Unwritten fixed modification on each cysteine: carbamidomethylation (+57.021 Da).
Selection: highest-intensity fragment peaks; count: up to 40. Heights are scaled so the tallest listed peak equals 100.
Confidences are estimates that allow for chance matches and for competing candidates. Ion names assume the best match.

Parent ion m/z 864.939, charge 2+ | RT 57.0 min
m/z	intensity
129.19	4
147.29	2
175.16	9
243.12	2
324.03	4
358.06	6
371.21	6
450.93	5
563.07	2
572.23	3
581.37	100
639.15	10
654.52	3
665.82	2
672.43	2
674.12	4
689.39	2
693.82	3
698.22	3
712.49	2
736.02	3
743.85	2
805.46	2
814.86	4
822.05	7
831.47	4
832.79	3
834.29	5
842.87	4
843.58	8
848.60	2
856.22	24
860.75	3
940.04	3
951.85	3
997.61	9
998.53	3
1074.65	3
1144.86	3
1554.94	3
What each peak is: {"175.16": "y1+", "371.21": "y3+", "843.58": "y8+", "450.93": "y9++", "581.37": "y12++", "639.15": "y13++", "324.03": "b3+", "1554.94": "b16+", "654.52": "y6-NH3+", "997.61": "y11-NH3+", "698.22": "b6-NH3+", "856.22": "prec-H2O++", "998.53": "y11-NH3+ 13C"}
ID: (-17.03)-QVIEDFGGGTASGRPVR
Estimated confidence: 90%
Other possibilities: n/a
Calculated monoisotopic mass: 1727.8591 Da
Intensity explained: 68%
Cleavages seen: 7 of 16
Measured neutral mass: 1727.863 Da
Stretches of unproven order: Q1-I3, F6-G8, T10-R14, P15-V16

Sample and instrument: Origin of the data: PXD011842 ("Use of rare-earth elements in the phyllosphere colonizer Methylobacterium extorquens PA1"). Origin (species): Methylorubrum extorquens PA1. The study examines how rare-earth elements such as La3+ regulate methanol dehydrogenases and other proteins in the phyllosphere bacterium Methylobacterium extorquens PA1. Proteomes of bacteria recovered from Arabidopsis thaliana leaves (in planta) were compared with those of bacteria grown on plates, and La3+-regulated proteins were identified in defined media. Sample details: strain: PA1; material: bacterial cells. Proteolysis was carried out with trypsin. Run on Orbitrap Fusion, fragmented with HCD. Fragment tolerance: 0.5 m/z.